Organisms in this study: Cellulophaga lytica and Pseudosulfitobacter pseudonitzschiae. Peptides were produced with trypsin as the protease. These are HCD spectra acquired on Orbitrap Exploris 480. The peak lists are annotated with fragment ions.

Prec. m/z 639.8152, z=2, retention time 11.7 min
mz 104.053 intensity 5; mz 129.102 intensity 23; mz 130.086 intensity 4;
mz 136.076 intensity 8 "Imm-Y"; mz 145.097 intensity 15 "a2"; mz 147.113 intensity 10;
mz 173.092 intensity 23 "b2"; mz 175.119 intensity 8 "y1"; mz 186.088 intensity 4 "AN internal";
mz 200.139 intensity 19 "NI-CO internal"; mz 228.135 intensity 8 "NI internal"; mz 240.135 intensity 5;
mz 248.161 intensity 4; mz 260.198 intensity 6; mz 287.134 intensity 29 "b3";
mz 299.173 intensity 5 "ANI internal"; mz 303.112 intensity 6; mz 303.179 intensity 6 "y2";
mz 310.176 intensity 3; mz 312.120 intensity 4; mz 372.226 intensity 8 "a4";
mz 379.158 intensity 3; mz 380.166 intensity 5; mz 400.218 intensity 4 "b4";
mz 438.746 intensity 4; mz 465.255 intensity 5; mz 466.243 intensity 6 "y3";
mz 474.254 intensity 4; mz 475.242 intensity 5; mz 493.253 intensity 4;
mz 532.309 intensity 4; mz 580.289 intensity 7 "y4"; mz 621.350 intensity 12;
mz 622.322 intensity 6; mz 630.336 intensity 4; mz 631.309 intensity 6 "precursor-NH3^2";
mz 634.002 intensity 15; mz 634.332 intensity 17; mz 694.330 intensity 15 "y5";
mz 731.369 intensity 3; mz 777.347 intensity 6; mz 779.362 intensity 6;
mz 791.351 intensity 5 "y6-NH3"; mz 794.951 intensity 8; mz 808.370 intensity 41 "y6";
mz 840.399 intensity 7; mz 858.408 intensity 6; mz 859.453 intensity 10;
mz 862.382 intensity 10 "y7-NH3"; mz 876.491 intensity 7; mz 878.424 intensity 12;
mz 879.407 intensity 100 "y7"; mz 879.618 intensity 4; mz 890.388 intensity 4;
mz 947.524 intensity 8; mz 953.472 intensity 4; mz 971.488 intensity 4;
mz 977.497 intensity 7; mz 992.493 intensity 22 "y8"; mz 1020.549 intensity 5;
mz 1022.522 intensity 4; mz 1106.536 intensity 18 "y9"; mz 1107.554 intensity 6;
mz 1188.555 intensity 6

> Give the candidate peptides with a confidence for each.
TANIANNNYQR (0.99)

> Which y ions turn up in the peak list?
y1, y2, y3, y4, y5, y6, y7, y8 and y9.

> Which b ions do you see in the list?
b2, b3 and b4.

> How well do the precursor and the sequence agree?
Theory gives m/z 639.8129; the error is then +3.6 ppm.